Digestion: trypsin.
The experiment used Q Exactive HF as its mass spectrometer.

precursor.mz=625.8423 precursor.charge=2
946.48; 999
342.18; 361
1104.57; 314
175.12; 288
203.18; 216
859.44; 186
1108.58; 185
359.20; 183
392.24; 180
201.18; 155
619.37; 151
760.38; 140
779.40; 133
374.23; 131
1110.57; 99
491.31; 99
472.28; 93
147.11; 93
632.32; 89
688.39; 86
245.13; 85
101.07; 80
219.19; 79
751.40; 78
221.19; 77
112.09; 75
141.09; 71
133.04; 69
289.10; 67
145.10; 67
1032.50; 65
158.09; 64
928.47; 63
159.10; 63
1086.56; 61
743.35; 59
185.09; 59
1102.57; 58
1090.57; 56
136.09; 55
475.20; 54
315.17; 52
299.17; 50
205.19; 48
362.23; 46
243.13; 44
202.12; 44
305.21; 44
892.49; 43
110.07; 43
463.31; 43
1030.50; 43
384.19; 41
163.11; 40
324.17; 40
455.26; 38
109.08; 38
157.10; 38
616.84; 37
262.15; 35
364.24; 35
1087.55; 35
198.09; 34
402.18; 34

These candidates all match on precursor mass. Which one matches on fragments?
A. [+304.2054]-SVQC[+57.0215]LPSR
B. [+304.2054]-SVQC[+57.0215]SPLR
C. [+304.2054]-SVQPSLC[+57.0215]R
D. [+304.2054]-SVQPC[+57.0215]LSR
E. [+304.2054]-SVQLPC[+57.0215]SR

Option A, [+304.2054]-SVQC[+57.0215]LPSR. b and y ions that find a matching peak: 12 for A, 9 for B, 7 for C, 8 for D and 8 for E.

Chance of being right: 0.99
Assignments: {"175.12": "y1", "262.15": "y2", "359.20": "y3", "472.28": "y4", "632.32": "y5", "760.38": "y6", "859.44": "y7", "392.24": "b1", "491.31": "b2", "619.37": "b3", "779.40": "b4", "892.49": "b5", "158.09": "y1-NH3", "245.13": "y2-NH3", "342.18": "y3-NH3", "455.26": "y4-NH3", "743.35": "y6-NH3", "364.24": "a1", "463.31": "a2", "751.40": "a4", "616.84": "parent-H2O^2+", "402.18": "internal QC[+57.0215]L", "101.07": "imm. Q", "112.09": "imm. R-NH3", "133.04": "imm. C(cam)", "305.21": "intact tag"}